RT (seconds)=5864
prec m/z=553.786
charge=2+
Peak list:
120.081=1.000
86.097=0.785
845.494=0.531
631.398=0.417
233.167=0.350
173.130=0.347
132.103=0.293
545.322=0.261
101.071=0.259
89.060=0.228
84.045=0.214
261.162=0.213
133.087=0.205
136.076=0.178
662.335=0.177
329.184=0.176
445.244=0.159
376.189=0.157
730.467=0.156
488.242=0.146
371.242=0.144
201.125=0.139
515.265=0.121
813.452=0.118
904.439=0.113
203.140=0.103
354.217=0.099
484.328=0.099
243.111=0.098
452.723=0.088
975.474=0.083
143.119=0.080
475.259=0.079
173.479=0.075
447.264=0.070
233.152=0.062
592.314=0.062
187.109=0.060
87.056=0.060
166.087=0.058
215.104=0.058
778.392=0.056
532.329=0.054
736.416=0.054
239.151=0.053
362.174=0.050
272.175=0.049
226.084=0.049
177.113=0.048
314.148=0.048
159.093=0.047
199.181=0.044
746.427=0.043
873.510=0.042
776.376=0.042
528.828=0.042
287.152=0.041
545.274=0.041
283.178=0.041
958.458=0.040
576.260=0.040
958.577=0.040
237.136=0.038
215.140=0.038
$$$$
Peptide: SLQWFNQAL
Certainty: 99%
Other possibilities: none
Molecular formula: C52H75N13O14; Intensity explained: 49%; Cleavages seen: 7 of 8; Neutral mass: 1105.557 Da; Residues the ladder does not order: S1-L2
Marked peaks: {"132.103": "y(1)", "203.140": "y(2)", "445.244": "y(4)", "592.314": "y(5)", "778.392": "y(6)", "201.125": "b(2)", "329.184": "b(3)", "515.265": "b(4)", "662.335": "b(5)", "776.376": "b(6)", "904.439": "b(7)", "975.474": "b(8)", "173.130": "a(2)", "545.274": "precursor-NH3^2+", "243.111": "int. NQ", "314.148": "int. NQA", "576.260": "int. QWFN", "84.045": "imm. Q-NH3", "86.097": "imm. L/I", "87.056": "imm. N", "101.071": "imm. Q", "120.081": "imm. F", "159.093": "imm. W"}
Further peaks fit a co-eluting peptide: FLDVFLPRV/2 at m/z 553.33, with b(2) 261.162, y(3) 371.242, b(3) 376.189, b(4) 475.259, y(4) 484.328, y(5) 631.398, y(6) 730.467, y(7) 845.494, y(8) 958.577

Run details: The biological source of the sample is Homo sapiens. Recorded for this sample: run type: fraction series; strain: SK-N-MC expressing HLA-A*02:01; material: cells; health: Ewing sarcoma; treatment: interferon gamma; dose: 100 IU/mL; time: 24 h; extract: HLA class I peptides (bb7.2 immunoprecipitation); fraction: 2. Was there a digestion step? No, the peptides were measured without protease treatment. Peptides were fragmented with HCD and the spectra were recorded on Orbitrap Fusion.